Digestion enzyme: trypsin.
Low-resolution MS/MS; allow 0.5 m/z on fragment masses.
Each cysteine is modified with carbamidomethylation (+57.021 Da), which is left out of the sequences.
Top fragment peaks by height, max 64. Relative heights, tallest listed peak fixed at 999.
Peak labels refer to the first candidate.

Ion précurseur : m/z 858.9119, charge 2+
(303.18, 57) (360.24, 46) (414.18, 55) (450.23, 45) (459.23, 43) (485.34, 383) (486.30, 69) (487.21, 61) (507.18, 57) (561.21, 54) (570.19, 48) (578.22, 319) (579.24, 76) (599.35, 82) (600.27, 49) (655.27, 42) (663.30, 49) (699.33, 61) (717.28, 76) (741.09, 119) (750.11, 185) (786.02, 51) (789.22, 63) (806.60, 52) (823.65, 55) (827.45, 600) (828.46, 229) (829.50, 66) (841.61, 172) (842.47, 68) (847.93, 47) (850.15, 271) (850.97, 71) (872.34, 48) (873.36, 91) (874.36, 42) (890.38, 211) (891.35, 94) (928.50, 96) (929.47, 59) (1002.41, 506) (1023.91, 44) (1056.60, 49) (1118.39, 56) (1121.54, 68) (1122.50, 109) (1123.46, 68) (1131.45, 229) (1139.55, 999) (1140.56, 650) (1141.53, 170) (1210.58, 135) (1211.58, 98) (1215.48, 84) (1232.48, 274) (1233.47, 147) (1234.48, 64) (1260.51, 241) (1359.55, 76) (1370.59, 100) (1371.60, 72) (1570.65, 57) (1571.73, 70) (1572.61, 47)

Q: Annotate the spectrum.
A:
- y4, 485.34
- y5 +N, 599.35
- y7 +PM, 827.45
- y7++, 414.18
- y8 +T, 928.50
- y10 +PN, 1139.55
- y10++, 570.19
- y11 +A, 1210.58
- y12 +C, 1370.59
- y13++ +Q, 750.11
- b4, 507.18
- b5 +A, 578.22
- b7 +PN, 789.22
- b8 +T, 890.38
- b10 +PM, 1118.39
- b11 +N, 1232.48
- b14 +PQI, 1570.65
- y10-H2O, 1121.54
- y10-NH3, 1122.50
- y13-H2O++, 741.09
- b5-NH3, 561.21
- b8-H2O, 872.34
- b8-NH3, 873.36
- b11-NH3, 1215.48
- prec-H2O++, 850.15
- y4 isotope, 486.30
- b5 isotope, 579.24
- y7 isotope, 828.46
- b8-NH3 isotope, 874.36
- b8 isotope, 891.35
- y8 isotope, 929.47
- y10-NH3 isotope, 1123.46
- y10 isotope, 1140.56
- y11 isotope, 1211.58
- b11 isotope, 1233.47
- y12 isotope, 1371.60

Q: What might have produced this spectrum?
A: AFQCAPNTPMNPQIK (prob. 99%)

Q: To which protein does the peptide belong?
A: Endothelin-converting enzyme 1 (A0A8W8NTG4), residues 759 to 773 (shared; other genes: 3).

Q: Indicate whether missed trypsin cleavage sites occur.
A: Missed cleavages: none.